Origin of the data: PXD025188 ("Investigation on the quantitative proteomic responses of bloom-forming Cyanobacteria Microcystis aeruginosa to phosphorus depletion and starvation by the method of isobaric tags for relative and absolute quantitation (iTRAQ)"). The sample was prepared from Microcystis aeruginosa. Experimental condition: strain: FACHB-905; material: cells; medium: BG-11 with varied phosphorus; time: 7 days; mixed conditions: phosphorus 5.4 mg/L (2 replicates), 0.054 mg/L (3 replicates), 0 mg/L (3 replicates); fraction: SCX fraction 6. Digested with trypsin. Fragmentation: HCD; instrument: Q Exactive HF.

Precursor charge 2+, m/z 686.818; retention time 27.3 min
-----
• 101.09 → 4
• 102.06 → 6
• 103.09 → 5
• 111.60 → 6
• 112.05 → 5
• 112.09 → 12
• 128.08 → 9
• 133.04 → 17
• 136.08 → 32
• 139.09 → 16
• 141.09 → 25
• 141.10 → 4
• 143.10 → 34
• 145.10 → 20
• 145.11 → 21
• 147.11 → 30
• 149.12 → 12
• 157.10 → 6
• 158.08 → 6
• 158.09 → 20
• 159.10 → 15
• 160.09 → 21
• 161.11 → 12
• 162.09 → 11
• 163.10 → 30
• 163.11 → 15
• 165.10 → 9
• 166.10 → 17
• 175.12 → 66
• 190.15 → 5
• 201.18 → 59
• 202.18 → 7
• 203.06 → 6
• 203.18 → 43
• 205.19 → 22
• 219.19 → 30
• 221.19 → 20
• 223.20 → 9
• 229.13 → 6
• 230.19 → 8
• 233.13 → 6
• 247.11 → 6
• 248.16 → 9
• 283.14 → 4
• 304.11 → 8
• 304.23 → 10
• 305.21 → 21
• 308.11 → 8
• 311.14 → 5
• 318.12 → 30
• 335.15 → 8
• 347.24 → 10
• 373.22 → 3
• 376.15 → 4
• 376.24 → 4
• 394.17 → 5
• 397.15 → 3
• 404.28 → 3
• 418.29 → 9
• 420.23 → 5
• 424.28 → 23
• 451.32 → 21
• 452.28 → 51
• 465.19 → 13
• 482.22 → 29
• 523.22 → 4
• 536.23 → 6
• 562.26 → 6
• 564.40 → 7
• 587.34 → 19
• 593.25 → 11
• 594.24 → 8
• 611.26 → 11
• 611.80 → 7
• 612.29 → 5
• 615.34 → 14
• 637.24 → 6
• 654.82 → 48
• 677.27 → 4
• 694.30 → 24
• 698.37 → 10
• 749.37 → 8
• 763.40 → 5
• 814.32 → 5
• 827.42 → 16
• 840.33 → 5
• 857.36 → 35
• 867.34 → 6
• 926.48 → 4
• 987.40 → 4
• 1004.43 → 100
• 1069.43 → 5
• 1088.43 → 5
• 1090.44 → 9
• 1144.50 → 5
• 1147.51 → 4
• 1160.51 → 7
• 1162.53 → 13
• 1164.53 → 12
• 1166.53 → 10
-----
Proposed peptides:
1) [+304.2054]-FYM[+15.9949]EFC[+57.0215]R, firm
Modifications: an iTRAQ 8-plex tag on the N-terminus, oxidation on M3 and carbamidomethylation on C6 | Elemental formula: C55[13C]7H89N14[15N]O16S2 | Calculated monoisotopic mass: 1371.6258 Da | Intensity explained: 34% | Backbone bonds with an ion: 6 of 6 | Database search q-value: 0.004 | From protein: Bidirectional hydrogenase diaphorase subunit (hoxF, B0JFG9) | Precursor neutral mass: 1371.621 Da
Annotated peaks: {"E immonium": 102.06, "R-NH3 immonium": 112.09, "C(cam) immonium": 133.04, "Y immonium": 136.08, "y1-NH3": 158.09, "y1": 175.12, "y2-NH3": 318.12, "y2": 335.15, "a1": 424.28, "b1": 452.28, "y3-NH3": 465.19, "y3": 482.22, "a2": 587.34, "y4-H2O": 593.25, "y4-NH3": 594.24, "y4": 611.26, "b2": 615.34, "precursor-CH4SO^2": 654.82, "y5-CH4SO": 694.30, "b4-CH4SO": 827.42, "y6-CH4SO": 857.36}